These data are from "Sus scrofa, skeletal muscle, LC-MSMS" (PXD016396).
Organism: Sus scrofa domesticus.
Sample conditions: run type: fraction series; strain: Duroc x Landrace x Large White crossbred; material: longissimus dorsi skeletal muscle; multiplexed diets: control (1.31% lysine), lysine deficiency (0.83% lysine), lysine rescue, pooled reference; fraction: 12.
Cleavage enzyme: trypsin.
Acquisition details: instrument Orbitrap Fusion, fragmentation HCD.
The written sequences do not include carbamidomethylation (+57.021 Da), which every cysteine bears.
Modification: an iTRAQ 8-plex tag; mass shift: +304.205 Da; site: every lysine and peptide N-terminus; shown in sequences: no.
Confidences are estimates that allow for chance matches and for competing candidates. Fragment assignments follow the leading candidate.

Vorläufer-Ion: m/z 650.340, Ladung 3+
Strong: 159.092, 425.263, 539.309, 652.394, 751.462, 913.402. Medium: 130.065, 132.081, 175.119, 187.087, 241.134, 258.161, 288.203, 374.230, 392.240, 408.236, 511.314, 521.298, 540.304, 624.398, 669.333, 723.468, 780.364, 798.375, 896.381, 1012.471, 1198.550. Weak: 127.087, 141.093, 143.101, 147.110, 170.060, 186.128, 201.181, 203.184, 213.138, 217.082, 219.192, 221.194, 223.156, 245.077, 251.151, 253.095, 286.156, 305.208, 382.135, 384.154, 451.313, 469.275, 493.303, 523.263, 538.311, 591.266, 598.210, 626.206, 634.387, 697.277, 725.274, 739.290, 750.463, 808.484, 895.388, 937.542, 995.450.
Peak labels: 175.119: y1 +R; 288.203: y2 +L; 425.263: y3 +H; 213.138: y3++; 669.333: y5 +ED; 798.375: y6 +E; 913.402: y7 +N[Deamidated]; 1012.471: y8 +V; 1198.550: y9 +W; 539.309: b2 +SF; 652.394: b3 +L; 751.462: b4 +V; 937.542: b5 +W; 408.236: y3-NH3; 523.263: y4-NH3; 780.364: y6-H2O; 895.388: y7-H2O; 896.381: y7-NH3; 995.450: y8-NH3; 591.266: y9-NH3++; 521.298: b2-H2O; 634.387: b3-H2O; 511.314: a2; 624.398: a3; 723.468: a4; 217.082: int. N[Deamidated]E-CO; 223.156: int. HL-CO; 245.077: int. N[Deamidated]E; 251.151: int. HL; 253.095: int. DH; 258.161: int. VW-CO; 286.156: int. VW; 382.135: int. EDH; 159.092: immonium W
Potential peptides:
* SFLVWVN[Deamidated]EEDHLR (99%)
Chemical formula: C82[13C]7H133N22[15N]O26 | Share of listed intensity explained: 78% | Bond coverage: 10 of 12 | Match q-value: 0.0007 | From protein: Creatine kinase M-type (CKM, Q5XLD3) | Order taken from the database: S1-F2, E9-D10